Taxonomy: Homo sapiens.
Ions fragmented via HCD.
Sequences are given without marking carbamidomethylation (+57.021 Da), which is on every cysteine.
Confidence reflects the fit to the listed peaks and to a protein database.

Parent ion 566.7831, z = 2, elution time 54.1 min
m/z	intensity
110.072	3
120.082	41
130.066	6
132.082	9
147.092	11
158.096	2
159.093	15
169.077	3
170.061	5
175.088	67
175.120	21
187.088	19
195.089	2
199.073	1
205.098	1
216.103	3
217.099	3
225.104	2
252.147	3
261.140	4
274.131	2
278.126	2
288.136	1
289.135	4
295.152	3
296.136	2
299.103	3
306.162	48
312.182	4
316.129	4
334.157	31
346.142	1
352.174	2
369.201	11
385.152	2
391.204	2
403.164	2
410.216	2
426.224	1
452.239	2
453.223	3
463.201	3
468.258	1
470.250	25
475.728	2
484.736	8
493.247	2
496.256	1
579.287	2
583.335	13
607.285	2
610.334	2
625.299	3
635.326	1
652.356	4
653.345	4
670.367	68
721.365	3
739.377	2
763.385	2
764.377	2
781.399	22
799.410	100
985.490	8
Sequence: FWESLTGHR
P(correct): 99%
Mods: none
Precursor mass error: +4.9 ppm
Intensity explained: 72%
Backbone bonds with an ion: 8 of 8
Organism: Homo sapiens
Order not shown by the fragments: none
Explained peaks: 175.120 is y1; 312.182 is y2; 369.201 is y3; 470.250 is y4; 583.335 is y5; 670.367 is y6; 799.410 is y7; 985.490 is y8; 493.247 is y8^2; 334.157 is b2; 463.201 is b3; 158.096 is y1-17; 295.152 is y2-17; 352.174 is y3-17; 452.239 is y4-18; 453.223 is y4-17; 652.356 is y6-18; 653.345 is y6-17; 781.399 is y7-18; 391.204 is y7-18^2; 484.736 is y8-17^2; 306.162 is a2; 195.089 is internal GH; 278.126 is internal TGH-18; 288.136 is internal WE-28; 296.136 is internal TGH; 316.129 is internal WE; 385.152 is internal WES-18; 403.164 is internal WES; 110.072 is immonium H; 120.082 is immonium F; 159.093 is immonium W